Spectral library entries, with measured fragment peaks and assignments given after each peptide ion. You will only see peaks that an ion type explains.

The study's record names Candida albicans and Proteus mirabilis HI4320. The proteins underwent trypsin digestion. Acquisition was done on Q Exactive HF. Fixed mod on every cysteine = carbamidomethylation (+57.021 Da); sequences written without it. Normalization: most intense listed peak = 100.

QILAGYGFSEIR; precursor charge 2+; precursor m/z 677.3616
214.155:100% a2
928.451:63% y8
999.486:57% y9
1112.574:57% y10
708.367:42% y6
288.203:41% y2
224.139:36% b2-H2O
175.119:35% y1
129.066:35% internal-AG
242.150:35% b2
338.206:32% b3-NH3
136.076:23% immonium Y
871.426:18% y7
337.224:18% b3-H2O
120.081:17% immonium F
409.244:11% b4-NH3
504.277:10% y4
271.175:9% y2-NH3
355.235:9% b3
651.346:9% y5
225.123:8% b2-NH3
158.092:7% y1-NH3
185.129:7% internal-LA
157.133:6% internal-LA-CO
466.266:5% b5-NH3
408.261:5% b4-H2O
487.253:5% y4-NH3
292.128:5% internal-AGY
691.341:5% y6-NH3
911.426:4% y8-NH3
217.081:4% internal-SE
417.247:4% y3
982.462:4% y9-NH3
465.280:3% b5-H2O
421.170:3% internal-GFSE
199.180:3% internal-IL-CO
1225.648:3% y11
227.177:3% internal-IL
981.475:3% y9-H2O
399.239:3% y3-H2O
P(correct): 0.99

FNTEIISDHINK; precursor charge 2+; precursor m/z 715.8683
120.081:100% immonium F
262.118:39% b2
129.102:29% y1-H2O
453.208:24% internal-ISDH
261.155:23% y2
826.442:21% y7
231.097:19% internal-TE
340.124:18% internal-SDH
713.355:18% y6
245.092:17% b2-NH3
511.299:17% y4
216.096:15% internal-NT
345.153:13% b3-H2O
130.086:12% y1-NH3
147.112:11% y1
363.165:11% b3
939.523:10% y8
695.336:9% y6-H2O
251.149:8% internal-HI
234.124:8% a2
344.183:7% internal-TEI
374.238:7% y3
213.087:7% internal-TE-H2O
244.129:7% y2-NH3
253.092:7% internal-DH
198.087:7% internal-NT-H2O
474.198:6% b4-H2O
1068.559:6% y9
223.154:6% internal-HI-CO
366.177:6% internal-DHI
203.101:6% internal-TE-CO
696.331:5% y6-NH3
626.319:5% y5
P(correct): 0.99